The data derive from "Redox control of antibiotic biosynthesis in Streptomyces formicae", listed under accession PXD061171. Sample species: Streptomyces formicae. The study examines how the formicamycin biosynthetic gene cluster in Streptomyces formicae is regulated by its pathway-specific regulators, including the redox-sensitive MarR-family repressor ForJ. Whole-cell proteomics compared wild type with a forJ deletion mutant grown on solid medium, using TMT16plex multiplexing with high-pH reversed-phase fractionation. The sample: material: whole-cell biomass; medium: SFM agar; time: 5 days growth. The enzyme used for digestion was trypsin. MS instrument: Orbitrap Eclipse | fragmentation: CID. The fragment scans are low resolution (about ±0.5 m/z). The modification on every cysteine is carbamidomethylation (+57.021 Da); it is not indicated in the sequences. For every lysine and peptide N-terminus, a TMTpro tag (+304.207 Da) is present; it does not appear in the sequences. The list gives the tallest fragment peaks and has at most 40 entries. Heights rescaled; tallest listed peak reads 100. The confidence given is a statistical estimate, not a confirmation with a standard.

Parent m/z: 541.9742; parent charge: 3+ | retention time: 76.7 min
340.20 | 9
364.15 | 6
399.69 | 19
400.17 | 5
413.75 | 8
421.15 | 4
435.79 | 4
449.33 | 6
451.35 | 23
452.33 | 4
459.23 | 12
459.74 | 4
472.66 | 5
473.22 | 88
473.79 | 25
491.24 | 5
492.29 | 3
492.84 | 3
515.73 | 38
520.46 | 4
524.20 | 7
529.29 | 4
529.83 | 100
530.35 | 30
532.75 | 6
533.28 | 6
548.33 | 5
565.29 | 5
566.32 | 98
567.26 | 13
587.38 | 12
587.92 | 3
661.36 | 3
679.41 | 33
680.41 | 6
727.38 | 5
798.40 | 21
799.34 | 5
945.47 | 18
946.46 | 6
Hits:
#1 QFM[+15.9949]AFIDK (confidence 0.99)
Formula: C63[13C]14H120N12[15N]4O19S
Monoisotopic mass: 1622.8987 Da
Share of listed intensity explained: 73%
Backbone bonds with an ion: 5 of 7
From protein: Lipoprotein, putative (KY5_1926, A0A291Q681)
Residues whose order the peaks leave open: Q1-M3
Annotated peaks: y3^2 340.20 | b4^2 399.69 | y4^2 413.75 | y5^2 449.33 | y1 451.35 | y1+i 452.33 | b5^2 473.22 | b6^2 529.83 | y2-H2O 548.33 | y2 566.32 | y2+i 567.26 | b7^2 or y7-H2O^2 587.38 | y3-H2O 661.36 | y3 679.41 | y3+i 680.41 | b3 727.38 | b4 798.40 | b4+i 799.34 | b5 945.47 | b5+i 946.46